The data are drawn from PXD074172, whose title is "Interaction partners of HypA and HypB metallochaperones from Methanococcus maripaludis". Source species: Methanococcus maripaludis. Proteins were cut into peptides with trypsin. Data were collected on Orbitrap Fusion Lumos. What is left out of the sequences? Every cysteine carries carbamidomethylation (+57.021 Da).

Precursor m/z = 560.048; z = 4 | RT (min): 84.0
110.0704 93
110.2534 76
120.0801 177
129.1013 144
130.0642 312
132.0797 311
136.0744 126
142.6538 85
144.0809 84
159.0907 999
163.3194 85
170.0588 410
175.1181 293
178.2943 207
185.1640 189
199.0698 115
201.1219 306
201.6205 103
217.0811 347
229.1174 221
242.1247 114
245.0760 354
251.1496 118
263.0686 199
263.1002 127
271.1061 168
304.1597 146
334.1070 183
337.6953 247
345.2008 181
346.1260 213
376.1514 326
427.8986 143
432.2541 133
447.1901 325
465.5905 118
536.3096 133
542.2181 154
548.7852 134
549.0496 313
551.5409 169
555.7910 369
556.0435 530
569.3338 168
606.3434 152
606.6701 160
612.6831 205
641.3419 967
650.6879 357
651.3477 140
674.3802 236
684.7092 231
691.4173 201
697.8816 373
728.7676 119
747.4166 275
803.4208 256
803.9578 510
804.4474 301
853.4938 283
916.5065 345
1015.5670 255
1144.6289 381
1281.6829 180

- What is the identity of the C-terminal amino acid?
  The residue is arginine (R).

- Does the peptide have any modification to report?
  No, nothing to report.

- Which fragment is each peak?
  175.12  y1+
304.16  y2+
432.25  y3+
674.38  y5+
337.70  y5++
803.42  y6+
916.51  y7+
1015.57  y8+
1144.63  y9+
1281.68  y10+
641.34  y10++
427.90  y10+++
697.88  y11++
465.59  y11+++
747.42  y12++
803.96  y13++
536.31  y13+++
853.49  y14++
569.33  y14+++
650.69  y16+++
555.79  precursor-NH3++++
199.07  internal TD-H2O
201.12  internal EV-CO
217.08  internal TD
229.12  internal EV
245.08  internal DE
251.15  internal LH
346.13  internal TDE
110.07  imm(H)
159.09  imm(W)
556.04  precursor-NH3++++ 13C

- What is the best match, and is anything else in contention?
  WTDEVLVLHEVLEIEKER - 0.99

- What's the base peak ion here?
  Peak at m/z 159.0907, assigned imm(W): the immonium ion of tryptophan.

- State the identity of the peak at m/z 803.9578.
  For m/z 803.9578, the assignment is y13++: the last 13 residues (LVLHEVLEIEKER), charge 2+.

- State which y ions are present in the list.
  y1, y2, y3, y5, y6, y7, y8, y9, y10, y11, y12, y13, y14 and y16.

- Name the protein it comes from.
  A-type ATP synthase subunit I (HNP85_000746, A0A8T4CL03), residues 277 to 294 (shared; other genes: 8).